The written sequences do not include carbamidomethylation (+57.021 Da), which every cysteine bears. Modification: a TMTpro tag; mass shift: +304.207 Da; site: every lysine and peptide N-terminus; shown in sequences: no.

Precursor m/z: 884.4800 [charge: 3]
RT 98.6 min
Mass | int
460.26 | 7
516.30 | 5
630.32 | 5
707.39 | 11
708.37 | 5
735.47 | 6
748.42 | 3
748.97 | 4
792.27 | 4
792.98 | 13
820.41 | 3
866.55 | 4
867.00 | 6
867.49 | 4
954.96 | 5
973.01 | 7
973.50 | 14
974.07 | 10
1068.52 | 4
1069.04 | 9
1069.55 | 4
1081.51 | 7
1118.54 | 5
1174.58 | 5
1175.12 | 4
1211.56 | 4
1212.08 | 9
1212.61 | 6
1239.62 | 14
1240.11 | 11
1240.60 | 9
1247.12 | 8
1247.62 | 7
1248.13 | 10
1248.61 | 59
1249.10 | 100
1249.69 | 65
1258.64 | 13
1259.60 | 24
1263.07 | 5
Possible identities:
  WTDLFSEYKEVEVLER (strong, 90%)
Elemental formula: C110[13C]14H189N23[15N]4O36
Precursor error: +1.6 ppm
Explained intensity: 13%
Bond coverage: 5 of 15
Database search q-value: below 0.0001
Organism: Streptomyces formicae
Precursor neutral mass: 2650.418 Da
Order not shown by the fragments: W1-D3, F5-E12, V13-L14
Annotation: 1239.62: b15++, 973.50: y13++, 707.39: b3, 1069.04: b12++, 1174.58: b14++, 708.37: b3 isotope, 516.30: y4, 820.41: b4

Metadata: Organism of origin: Streptomyces formicae. Sample details: material: whole-cell biomass; medium: SFM agar; time: 5 days growth. For digestion, trypsin was used. Instrument: Orbitrap Eclipse (fragmentation by CID). Fragment m/z values are accurate only to about 0.5.